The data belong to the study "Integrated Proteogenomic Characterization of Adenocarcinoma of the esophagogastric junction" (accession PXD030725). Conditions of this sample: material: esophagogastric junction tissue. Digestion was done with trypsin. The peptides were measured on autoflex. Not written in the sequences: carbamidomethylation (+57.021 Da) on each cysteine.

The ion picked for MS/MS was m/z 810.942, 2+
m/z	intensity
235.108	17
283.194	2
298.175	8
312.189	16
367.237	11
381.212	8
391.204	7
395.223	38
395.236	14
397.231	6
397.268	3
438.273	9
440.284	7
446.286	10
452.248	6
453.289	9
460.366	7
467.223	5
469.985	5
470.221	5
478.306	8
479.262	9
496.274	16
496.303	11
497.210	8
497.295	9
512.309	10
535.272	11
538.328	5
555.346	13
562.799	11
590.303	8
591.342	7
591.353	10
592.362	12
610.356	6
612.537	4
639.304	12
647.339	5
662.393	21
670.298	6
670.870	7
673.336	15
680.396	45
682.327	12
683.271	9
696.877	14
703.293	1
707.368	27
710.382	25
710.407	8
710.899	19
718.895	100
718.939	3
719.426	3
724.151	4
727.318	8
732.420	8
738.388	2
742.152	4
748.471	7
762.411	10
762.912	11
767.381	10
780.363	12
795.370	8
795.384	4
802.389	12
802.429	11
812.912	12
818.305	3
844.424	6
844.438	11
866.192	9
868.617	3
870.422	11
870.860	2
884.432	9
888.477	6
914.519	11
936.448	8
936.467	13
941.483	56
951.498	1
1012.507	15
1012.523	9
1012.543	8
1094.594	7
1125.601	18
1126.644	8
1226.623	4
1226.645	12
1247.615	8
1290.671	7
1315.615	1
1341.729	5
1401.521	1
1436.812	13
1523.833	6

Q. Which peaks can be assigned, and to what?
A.
707.37 y6
844.44 y7
941.48 y8
1012.52 y9
1125.60 y10
1226.65 y11
718.90 y13^2
1523.83 y14
762.41 y14^2
395.22 b4
496.27 b5
680.40 b7
914.52 b9
710.38 y13-17^2
591.35 b6-18
662.39 b7-18
802.43 precursor-17^2
298.18 internal SPL
312.19 internal PLT
497.21 internal PHDF
762.91 y14^2+i

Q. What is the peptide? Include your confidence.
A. PSPLTLAPHDFANIK, 0.99

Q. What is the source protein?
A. Coatomer subunit beta (COPB1, P53618), residues 772 to 786.

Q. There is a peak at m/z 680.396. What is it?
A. Peak at m/z 680.396, assigned b7: the first 7 residues (PSPLTLA), charge 1+.

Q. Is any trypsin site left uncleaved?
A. It has none.

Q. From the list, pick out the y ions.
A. y6, y7, y8, y9, y10, y11, y13 and y14.